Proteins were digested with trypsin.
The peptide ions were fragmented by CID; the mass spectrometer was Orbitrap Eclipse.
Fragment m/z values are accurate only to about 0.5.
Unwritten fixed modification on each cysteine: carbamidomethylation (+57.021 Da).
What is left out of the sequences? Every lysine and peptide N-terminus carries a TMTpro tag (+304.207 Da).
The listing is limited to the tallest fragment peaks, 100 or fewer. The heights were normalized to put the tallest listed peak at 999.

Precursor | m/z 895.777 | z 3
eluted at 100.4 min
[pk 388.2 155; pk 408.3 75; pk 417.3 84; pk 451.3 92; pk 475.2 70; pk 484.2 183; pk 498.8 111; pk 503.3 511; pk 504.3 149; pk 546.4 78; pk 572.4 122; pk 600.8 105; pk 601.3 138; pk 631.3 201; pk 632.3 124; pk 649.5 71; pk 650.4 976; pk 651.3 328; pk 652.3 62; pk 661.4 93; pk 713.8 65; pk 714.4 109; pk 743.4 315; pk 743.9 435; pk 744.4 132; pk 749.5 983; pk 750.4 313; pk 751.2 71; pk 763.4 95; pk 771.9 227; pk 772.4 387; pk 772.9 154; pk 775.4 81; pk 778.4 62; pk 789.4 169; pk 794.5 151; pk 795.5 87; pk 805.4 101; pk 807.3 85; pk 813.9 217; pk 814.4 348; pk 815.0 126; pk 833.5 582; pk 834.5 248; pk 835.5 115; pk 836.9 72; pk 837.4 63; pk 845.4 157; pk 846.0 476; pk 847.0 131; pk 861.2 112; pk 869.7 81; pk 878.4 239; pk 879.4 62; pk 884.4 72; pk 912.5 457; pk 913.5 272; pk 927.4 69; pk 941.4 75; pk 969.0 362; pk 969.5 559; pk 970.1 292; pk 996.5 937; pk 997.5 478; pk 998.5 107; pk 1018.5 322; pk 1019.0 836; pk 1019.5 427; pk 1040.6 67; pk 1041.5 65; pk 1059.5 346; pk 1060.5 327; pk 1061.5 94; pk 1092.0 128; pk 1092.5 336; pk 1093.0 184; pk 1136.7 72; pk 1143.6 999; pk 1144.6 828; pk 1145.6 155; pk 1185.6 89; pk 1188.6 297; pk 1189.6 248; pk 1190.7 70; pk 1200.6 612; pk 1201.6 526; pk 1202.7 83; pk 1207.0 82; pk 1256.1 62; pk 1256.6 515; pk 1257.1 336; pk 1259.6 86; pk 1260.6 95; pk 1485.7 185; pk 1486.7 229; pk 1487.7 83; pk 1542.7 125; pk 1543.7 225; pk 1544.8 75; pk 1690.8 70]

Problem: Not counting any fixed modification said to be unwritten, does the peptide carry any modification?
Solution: Modifications to report: none.

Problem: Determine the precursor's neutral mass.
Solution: Neutral mass: 2684.309 Da; formula: (m/z − 1.00728) × 3.

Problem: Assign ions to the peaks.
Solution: y3 +NVR (388.2), y4 +D (503.3), y5 +F (650.4), y7 +YV (912.5), y8 +F (1059.5), y9 +E (1188.6), y10 +A (1259.6), y12 +PE (1485.7), y12(2+) (743.4), y13 +G (1542.7), y13(2+) (772.4), y14(2+) +F (845.4), y15(2+) +Y (927.4), b2 +GI (475.2), b3 +A (546.4), b4 +D (661.4), b6 +TA (833.5), b7 +Y (996.5), b8 +F (1143.6), b9 +G (1200.6), b10(2+) +P (649.5), b11(2+) +E (713.8), b13(2+) +AE (814.4), b15(2+) +FY (969.0), b16(2+) +V (1019.0), b17(2+) +F (1092.5), b20(2+) +DNV (1256.6), b14-18(2+) (878.4), b12(2+) or y6 (749.5), y4 iso1 (504.3), y5 iso1 (651.3), b6 iso1 (834.5), y7 iso1 (913.5), b7 iso1 (997.5), b8 iso1 (1144.6), y9 iso1 (1189.6), b9 iso1 (1201.6)

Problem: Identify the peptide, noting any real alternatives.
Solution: GIADTAYFGPEAEFYVFDNVR (prob. 99%)

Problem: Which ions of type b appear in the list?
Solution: b2, b3, b4, b6, b7, b8, b9, b10, b11, b13, b15, b16, b17 and b20.